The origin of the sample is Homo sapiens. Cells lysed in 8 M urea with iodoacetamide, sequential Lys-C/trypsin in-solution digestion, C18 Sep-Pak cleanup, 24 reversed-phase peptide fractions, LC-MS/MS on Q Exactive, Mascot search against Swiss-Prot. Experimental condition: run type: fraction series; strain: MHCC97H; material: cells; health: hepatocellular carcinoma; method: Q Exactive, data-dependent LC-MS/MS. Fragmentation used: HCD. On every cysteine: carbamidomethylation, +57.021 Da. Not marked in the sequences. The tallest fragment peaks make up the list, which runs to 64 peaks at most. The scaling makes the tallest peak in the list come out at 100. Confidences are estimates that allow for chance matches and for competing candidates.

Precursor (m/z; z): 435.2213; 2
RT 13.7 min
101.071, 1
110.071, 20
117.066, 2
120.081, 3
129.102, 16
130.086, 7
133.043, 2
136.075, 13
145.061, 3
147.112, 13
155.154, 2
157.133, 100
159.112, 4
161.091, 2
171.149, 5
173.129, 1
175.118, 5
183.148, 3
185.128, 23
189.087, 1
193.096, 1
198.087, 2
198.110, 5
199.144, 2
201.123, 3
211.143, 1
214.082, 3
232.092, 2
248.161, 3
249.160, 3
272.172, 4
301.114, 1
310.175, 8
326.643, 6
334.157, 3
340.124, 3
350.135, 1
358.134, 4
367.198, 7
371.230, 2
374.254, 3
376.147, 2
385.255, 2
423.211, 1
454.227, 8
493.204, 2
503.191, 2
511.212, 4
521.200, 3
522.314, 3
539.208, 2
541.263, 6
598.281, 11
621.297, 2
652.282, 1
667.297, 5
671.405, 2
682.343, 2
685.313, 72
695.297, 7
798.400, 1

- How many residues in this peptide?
  9 amino acid residues.

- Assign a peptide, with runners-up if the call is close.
  ALSGSSGYK
Posterior probability: 99%

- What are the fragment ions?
  - 117.066: int SG-28
- 129.102: y1-18
- 130.086: y1-17
- 136.075: immonium Y
- 145.061: int SG
- 147.112: y1
- 157.133: a2
- 173.129: int LS-28
- 185.128: b2
- 201.123: int LS
- 214.082: int SGS-18
- 232.092: int SGS
- 310.175: y2
- 334.157: y7-18^2
- 367.198: y3
- 454.227: y4
- 541.263: y5
- 598.281: y6
- 667.297: y7-18
- 685.313: y7
- 798.400: y8